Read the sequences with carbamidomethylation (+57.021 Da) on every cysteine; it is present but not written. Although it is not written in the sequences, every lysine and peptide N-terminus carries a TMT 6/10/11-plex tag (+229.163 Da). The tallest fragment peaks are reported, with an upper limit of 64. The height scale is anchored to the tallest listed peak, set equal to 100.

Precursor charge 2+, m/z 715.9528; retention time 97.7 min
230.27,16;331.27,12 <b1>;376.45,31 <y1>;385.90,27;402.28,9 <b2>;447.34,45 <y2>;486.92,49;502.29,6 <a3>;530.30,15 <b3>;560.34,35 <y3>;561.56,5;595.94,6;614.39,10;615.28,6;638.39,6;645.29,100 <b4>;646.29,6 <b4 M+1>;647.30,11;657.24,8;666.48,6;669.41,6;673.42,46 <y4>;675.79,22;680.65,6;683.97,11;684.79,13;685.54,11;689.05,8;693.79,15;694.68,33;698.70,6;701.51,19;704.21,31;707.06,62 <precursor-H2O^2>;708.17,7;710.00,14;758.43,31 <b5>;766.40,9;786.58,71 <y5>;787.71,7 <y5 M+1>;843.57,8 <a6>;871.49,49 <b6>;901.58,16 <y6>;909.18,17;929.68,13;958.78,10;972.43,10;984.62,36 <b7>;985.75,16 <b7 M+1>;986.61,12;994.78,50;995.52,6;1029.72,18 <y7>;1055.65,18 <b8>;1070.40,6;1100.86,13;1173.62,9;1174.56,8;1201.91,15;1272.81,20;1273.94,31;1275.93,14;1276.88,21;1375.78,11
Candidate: TAQDILIAK [confident]
PTMs: only the fixed ones
Calculated mass: 1429.8910 Da
Matched intensity: 50%
Bonds covered: 8 of 8
Protein's organism: Paratrimastix pyriformis
Neutral mass: 1429.891 Da
Order not shown by the fragments: none

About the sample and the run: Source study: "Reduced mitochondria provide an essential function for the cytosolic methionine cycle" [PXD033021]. Source species: Paratrimastix pyriformis. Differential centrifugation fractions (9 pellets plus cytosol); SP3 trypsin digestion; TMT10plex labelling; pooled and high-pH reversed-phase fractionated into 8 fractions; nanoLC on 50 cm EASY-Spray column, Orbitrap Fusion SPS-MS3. Sample details: material: cells; tmt channels: differential centrifugation subcellular fractions (LOPIT). The peptides come from proteins digested with trypsin. Acquired on Orbitrap Fusion with CID. MS2 resolution: low (0.5 m/z tolerance).